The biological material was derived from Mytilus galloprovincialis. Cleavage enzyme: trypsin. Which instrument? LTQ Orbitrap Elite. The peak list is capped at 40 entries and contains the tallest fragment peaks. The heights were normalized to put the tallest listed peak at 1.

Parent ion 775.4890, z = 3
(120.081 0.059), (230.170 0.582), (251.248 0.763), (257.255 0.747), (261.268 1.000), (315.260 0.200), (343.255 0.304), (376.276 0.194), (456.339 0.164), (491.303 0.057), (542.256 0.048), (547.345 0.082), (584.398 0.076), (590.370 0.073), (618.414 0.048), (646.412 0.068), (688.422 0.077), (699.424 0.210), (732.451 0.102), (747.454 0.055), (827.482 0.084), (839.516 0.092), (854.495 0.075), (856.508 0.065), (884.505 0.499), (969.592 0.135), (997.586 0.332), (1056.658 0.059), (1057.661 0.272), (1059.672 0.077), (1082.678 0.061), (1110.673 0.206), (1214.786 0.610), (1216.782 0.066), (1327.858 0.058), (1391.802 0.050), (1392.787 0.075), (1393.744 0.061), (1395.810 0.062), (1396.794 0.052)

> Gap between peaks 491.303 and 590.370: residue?
Peak-to-peak difference 99.067; matches valine (V), residue mass 99.068.

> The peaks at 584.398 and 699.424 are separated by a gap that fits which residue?
A residue mass of 115.027, that of aspartate (D), matches the observed gap of 115.026.

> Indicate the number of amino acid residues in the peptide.
The peptide is 15 residues long.

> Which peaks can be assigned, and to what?
y1 +K[TMT6plex] at 376.276; y2 +D at 491.303; y3 +V at 590.370; y7 at 1214.786; b1 +[TMT6plex]-L at 343.255; b2 +L at 456.339; b3 +Q at 584.398; b4 +D at 699.424; b5 +Q at 827.482; b6 +G at 884.505; b7 +I at 997.586; b8 +I at 1110.673; a1 at 315.260; a6 at 856.508; a7 at 969.592; a8 at 1082.678; int PGIK[TMT6plex]VD at 839.516; tag ion at 230.170

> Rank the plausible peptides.
[TMT6plex]-LLQDQGIIPGIK[TMT6plex]VDK[TMT6plex], confident

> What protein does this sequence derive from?
Fructose-bisphosphate aldolase (MGAL_10B028849, A0A8B6BVI8), residues 99 to 113 (other genes whose proteins hold it: 1).